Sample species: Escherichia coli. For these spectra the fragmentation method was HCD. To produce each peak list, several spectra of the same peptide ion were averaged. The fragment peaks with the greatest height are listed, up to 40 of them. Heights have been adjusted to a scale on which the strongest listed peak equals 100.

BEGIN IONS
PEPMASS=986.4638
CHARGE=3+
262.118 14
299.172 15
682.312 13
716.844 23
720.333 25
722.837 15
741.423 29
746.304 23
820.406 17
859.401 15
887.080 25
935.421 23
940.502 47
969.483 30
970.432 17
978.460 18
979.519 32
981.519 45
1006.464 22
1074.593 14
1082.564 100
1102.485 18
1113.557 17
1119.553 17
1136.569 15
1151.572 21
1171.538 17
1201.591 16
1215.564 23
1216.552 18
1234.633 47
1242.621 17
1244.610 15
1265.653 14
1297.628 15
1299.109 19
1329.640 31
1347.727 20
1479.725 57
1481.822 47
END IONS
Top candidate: ANLPGYLGN(+0.98)C(+57.02)HSSGTVILDQLGEEHM(+15.99)K (55%); another sequence or form (45%)
Fragment annotation: 299.172 [b3]; 682.312 [y6-CH4SO]; 746.304 [y6]; 859.401 [y7]; 887.080 [y24^3]; 970.432 [y8-NH3]; 1102.485 [y9]; 1151.572 [y10-CH4SO]; 1171.538 [y21^2]; 1215.564 [y10]; 1216.552 [y10 M+1]